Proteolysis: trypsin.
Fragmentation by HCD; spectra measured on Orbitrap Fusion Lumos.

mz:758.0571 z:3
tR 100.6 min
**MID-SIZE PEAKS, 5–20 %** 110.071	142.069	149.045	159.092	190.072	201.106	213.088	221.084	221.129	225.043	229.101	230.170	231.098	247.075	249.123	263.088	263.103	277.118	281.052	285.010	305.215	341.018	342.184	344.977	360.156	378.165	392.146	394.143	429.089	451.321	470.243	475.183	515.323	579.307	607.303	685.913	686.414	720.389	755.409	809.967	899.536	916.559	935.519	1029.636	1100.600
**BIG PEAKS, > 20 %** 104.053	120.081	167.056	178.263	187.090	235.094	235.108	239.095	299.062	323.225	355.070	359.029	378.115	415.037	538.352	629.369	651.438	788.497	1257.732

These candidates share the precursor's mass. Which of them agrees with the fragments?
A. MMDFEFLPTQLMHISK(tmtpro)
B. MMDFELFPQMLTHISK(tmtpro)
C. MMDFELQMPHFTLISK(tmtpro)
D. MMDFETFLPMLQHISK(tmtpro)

Choice D, MMDFETFLPMLQHISK(tmtpro).

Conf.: near certain, 99%
Assigned peaks: y8++ = 629.369; y8 = 1257.732; a2 = 235.094; b3 = 378.115; imm. F = 120.081; imm. M = 104.053; y2 = 538.352; y4 = 788.497; y3 = 651.438; internal-FET-H2O = 360.156; b2 = 263.088; imm. H = 110.071; internal-PMLQH = 607.303; y9++ isotope = 686.414; y9++ = 685.913; internal-PMLQHI = 720.389; y1 = 451.321; internal-DFE = 392.146; internal-FET = 378.165; y6++ = 515.323; y6 = 1029.636; y5-NH3 = 899.536; internal-LPM = 342.184; intact tag = 305.215; y5 = 916.559; internal-PMLQ = 470.243; y11++ = 809.967; internal-MDF = 394.143